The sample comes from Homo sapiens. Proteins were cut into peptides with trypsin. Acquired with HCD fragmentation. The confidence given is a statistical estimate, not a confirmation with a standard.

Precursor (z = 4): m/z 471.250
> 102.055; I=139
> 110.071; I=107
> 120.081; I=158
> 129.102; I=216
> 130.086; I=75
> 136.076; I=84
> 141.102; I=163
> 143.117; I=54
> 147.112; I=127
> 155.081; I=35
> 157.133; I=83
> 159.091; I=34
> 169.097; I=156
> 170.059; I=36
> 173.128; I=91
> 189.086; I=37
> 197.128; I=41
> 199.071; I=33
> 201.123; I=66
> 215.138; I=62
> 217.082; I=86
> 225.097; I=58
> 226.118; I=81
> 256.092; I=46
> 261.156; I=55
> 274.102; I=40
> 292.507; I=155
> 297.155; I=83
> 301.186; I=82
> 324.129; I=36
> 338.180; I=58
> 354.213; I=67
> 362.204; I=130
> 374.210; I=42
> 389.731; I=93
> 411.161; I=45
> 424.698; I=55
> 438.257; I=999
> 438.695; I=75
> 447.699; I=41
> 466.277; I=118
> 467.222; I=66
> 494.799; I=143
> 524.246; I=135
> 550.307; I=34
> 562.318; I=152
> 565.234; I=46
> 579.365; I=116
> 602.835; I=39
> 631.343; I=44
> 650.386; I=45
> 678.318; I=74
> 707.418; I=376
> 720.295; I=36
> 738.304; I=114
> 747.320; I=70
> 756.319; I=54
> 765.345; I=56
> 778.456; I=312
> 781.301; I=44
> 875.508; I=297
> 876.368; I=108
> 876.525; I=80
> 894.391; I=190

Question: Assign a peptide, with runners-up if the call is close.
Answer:
1. LSHEGPGSELPAGALYRK | 0.99

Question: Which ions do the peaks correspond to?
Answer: {"102.06": "immonium E", "110.07": "immonium H", "129.10": "y1-H2O", "130.09": "y1-NH3", "136.08": "immonium Y", "141.10": "internal-PA-CO", "147.11": "y1", "155.08": "internal-GP", "169.10": "internal-PA", "173.13": "a2", "189.09": "internal-SE-CO", "199.07": "internal-SE-H2O", "201.12": "b2", "217.08": "internal-SE", "225.10": "internal-SH", "226.12": "internal-PAG", "256.09": "internal-GSE-H2O", "274.10": "internal-GSE", "292.51": "y8+++", "297.16": "internal-PAGA", "324.13": "internal-HEG", "338.18": "b3", "354.21": "y6++", "389.73": "y7++", "411.16": "internal-SHEG", "438.26": "y8++", "438.70": "b9-H2O++", "447.70": "b9++", "466.28": "y3", "467.22": "b4", "494.80": "y9++", "524.25": "b5", "579.37": "y4", "602.84": "y11++", "631.34": "y12++", "678.32": "b7", "707.42": "y6", "765.35": "b8", "778.46": "y7", "875.51": "y8", "894.39": "b9"}
Looks chimeric with: EDHEGLGISITGGK (3+, m/z 471.57): y3 261.16, y4 362.20, y6 562.32, b7 738.30